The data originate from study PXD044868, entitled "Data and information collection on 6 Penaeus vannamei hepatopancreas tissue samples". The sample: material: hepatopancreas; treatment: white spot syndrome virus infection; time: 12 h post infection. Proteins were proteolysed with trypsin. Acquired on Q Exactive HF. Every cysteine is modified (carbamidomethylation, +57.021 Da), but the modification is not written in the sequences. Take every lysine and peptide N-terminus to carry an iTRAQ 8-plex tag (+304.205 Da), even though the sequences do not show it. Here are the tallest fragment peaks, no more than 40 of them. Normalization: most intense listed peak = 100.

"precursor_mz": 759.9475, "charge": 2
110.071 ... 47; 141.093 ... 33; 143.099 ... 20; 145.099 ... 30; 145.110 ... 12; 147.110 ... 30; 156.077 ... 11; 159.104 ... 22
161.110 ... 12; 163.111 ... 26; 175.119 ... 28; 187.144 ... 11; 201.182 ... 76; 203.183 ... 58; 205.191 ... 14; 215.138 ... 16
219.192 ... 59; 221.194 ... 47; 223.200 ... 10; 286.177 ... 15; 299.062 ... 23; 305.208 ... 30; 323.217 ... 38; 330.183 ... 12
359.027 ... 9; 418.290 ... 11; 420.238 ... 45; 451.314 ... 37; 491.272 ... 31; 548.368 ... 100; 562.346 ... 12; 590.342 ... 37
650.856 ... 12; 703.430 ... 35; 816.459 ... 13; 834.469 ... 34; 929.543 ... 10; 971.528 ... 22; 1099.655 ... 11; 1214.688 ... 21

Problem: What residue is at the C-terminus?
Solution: Lysine, i.e. K.

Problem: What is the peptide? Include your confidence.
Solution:
  DAVIMHPK (confidence 0.99)

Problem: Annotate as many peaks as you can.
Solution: 451.314 = y1, 548.368 = y2, 816.459 = y4, 929.543 = y5, 1099.655 = y7, 420.238 = b1, 491.272 = b2, 590.342 = b3, 703.430 = b4, 834.469 = b5, 971.528 = b6, 562.346 = a3, 110.071 = imm H